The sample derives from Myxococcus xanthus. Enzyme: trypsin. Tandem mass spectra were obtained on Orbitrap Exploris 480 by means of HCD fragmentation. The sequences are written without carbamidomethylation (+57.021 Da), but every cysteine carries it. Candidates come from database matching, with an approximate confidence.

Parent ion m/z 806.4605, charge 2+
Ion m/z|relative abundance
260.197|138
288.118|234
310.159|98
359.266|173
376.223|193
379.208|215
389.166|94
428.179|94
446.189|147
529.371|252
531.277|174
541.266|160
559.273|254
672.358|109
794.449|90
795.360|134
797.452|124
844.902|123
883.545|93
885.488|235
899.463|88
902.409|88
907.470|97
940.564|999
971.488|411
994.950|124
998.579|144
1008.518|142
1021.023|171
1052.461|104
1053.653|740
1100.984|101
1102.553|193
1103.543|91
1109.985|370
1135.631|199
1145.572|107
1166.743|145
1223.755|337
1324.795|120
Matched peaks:
y2+ +IK	260.197
y3+ +V	359.266
y5+ +GI	529.371
y6+ +K(bio)	883.545
y7+ +G	940.564
y8+ +I	1053.653
y9+ +I	1166.743
y10+ +G	1223.755
y11+ +T	1324.795
b3+ +TGE	288.118
b4+ +T	389.166
b5+ +G	446.189
b6+ +I	559.273
b7+ +I	672.358
b5-H2O+	428.179
b6-H2O+	541.266
a6+	531.277
parent-H2O++	797.452
Proposed peptide: TGETGIIGK(bio)GIVIK
Posterior probability: 90%
Calculated mass: 1610.9066 Da
Precursor mass error: -0.1 ppm
Bonds covered: 9 of 13
From protein: Bactofilin BacN (bacN, Q1D3H0)
Location: 3-16
Species: Myxococcus xanthus
Peptide ends: one end was not made by the enzyme